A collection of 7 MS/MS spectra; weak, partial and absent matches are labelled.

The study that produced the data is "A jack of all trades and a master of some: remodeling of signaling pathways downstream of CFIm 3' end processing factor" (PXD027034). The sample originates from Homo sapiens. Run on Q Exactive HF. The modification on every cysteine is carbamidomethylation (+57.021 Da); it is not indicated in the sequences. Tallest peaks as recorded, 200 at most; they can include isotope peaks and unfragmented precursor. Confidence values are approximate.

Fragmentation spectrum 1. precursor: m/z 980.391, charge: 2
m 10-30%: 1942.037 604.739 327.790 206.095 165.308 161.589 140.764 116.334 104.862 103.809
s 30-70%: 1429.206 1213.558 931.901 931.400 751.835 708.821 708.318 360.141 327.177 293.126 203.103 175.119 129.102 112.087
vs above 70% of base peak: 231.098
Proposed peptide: unassigned
Measured neutral mass: 1958.767 Da

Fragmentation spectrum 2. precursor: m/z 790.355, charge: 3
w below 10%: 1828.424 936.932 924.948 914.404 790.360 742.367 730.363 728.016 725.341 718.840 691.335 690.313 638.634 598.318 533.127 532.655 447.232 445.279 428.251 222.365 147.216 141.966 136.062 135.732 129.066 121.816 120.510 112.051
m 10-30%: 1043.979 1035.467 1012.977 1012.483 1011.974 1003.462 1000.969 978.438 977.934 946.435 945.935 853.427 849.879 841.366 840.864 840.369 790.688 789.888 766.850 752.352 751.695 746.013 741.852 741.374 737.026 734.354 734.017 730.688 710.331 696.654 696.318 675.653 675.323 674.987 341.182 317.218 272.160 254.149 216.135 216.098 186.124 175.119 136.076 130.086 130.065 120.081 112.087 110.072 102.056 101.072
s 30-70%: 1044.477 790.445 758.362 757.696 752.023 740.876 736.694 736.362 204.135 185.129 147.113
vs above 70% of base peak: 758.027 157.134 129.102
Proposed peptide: ALSSSKQSS[Phospho]SSRDDNM[Oxidation]FQIGK
Conf.: 25%
Alternatives: ALSSSKQSSSS[Phospho]RDDNM[Oxidation]FQIGK (prob. 20%); ALSSSKQSSS[Phospho]SRDDNM[Oxidation]FQIGK (prob. 20%); ALSSSKQS[Phospho]SSSRDDNM[Oxidation]FQIGK (prob. 10%); other (prob. 25%)
Measured neutral mass: 2368.043 Da
Fragment matches, assuming the first:
147.113 y1
204.135 y2
317.218 y3
445.279 y4
853.427 y7
185.129 b2
272.160 b3
129.102 y1-H2O
130.086 y1-NH3
186.124 y2-H2O
428.251 y4-NH3
1043.979 y19-H3PO4 2+
254.149 b3-H2O
341.182 b4-H2O
766.850 b15-H3PO4 2+
840.369 b16-H3PO4 2+
977.934 b18-H3PO4 2+
157.134 a2
757.696 prec-H3PO4 3+
790.360 prec 3+
101.072 imm Q
112.087 imm R-NH3
120.081 imm F
758.027 prec-H3PO4 3+ M+1
758.362 prec-H3PO4 3+ M+2
840.864 b16-H3PO4 2+ M+1
841.366 b16-H3PO4 2+ M+2
978.438 b18-H3PO4 2+ M+1
1044.477 y19-H3PO4 2+ M+1

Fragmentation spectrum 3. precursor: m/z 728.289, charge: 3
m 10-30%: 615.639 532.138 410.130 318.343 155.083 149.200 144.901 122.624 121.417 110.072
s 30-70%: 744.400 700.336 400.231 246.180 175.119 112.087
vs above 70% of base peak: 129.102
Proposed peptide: unassigned
Measured neutral mass: 2181.845 Da

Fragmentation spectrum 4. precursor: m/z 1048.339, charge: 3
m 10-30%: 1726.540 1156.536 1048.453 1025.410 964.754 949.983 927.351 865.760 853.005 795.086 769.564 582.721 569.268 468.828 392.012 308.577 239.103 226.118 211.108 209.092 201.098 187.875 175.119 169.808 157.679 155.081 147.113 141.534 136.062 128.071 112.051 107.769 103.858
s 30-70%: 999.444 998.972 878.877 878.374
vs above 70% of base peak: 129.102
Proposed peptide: not identified
Measured neutral mass: 3141.995 Da

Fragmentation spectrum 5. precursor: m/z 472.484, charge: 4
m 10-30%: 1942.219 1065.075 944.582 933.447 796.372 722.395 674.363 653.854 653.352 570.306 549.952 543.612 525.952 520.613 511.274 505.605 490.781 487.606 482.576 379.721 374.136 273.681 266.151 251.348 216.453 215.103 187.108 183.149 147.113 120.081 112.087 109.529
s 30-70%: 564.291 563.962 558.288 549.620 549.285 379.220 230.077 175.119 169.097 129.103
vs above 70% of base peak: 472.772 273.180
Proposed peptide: no peptide assigned
Measured neutral mass: 1885.907 Da

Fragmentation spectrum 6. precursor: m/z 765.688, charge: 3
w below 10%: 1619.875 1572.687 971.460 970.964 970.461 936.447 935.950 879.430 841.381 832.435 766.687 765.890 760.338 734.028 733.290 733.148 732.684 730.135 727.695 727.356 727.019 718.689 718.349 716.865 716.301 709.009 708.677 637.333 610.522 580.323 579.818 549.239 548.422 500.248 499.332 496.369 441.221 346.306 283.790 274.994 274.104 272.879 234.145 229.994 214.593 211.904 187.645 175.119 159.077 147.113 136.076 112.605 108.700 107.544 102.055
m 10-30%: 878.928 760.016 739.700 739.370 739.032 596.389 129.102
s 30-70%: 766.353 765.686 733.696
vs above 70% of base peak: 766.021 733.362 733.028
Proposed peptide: no confident match
Measured neutral mass: 2294.042 Da

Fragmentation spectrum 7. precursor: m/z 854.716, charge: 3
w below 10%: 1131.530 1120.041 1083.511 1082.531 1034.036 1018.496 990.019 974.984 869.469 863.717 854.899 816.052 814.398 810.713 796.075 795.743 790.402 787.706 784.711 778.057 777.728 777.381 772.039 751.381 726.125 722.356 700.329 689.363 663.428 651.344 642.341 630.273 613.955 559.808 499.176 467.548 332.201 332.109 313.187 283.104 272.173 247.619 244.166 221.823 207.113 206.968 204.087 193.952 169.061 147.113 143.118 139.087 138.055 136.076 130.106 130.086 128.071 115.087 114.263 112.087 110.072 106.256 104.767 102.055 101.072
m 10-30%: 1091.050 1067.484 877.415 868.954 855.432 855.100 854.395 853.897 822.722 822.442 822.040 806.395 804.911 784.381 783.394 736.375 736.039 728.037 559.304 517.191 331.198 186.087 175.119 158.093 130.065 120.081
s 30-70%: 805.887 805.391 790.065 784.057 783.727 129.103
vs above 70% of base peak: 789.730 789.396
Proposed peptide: no peptide assigned
Measured neutral mass: 2561.126 Da